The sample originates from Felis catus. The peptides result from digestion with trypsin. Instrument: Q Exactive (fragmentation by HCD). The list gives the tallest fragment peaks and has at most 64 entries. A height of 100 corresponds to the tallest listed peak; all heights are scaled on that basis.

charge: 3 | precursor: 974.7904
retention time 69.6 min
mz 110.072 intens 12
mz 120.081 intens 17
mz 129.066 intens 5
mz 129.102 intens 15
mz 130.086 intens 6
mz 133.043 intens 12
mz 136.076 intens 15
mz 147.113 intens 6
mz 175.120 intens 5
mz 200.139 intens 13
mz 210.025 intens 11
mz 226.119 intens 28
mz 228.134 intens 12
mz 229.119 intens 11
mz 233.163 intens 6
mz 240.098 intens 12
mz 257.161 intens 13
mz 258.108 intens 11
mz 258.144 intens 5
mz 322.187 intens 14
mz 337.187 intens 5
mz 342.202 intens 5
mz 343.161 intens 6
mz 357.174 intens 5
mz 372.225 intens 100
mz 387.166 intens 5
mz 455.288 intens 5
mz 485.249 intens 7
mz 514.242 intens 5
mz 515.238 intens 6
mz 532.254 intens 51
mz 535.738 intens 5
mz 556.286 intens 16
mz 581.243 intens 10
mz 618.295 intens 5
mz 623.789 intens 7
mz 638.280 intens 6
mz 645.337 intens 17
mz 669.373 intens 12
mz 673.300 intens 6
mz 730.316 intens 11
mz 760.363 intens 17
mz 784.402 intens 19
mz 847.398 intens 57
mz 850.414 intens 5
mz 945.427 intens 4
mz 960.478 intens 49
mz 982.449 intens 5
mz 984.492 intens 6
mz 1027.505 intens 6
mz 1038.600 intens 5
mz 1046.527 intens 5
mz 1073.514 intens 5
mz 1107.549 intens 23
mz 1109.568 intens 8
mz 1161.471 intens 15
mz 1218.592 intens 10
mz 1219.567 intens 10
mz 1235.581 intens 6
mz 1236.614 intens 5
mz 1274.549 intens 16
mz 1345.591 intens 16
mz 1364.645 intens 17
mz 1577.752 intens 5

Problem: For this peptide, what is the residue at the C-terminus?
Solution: K, that is, lysine.

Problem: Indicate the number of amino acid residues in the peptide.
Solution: 26 amino acid residues.

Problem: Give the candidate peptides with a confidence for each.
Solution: {"AIHYALDC[+57.0215]C[+57.0215]GLAGGVEQFISDIC[+57.0215]PQK": "secure, 99%"}

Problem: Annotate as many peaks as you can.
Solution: Imm-H 110.07, Imm-F 120.08, internal AG 129.07, y1-H2O+ 129.10, y1-NH3+ 130.09, Imm-C(cam) 133.04, Imm-Y 136.08, y1+ 147.11, internal PQ 226.12, internal LD 229.12, internal EQ-H2O 240.10, y2-H2O+ 257.16, internal EQ 258.11, y2-NH3+ 258.14, b3+ 322.19, internal GGVE 343.16, internal VEQ 357.17, y3+ 372.23, b4+ 485.25, y4-H2O+ 514.24, y4+ 532.25, b5+ 556.29, b10++ 581.24, y5+ 645.34, b6+ 669.37, b12++ 673.30, b14++ 730.32, y6+ 760.36, b7+ 784.40, y7+ 847.40, y8+ 960.48, y9+ 1107.55, b10+ 1161.47, y10-NH3+ 1218.59, y22++ 1219.57, b11+ 1274.55, b12+ 1345.59, y11+ 1364.65, y14+ 1577.75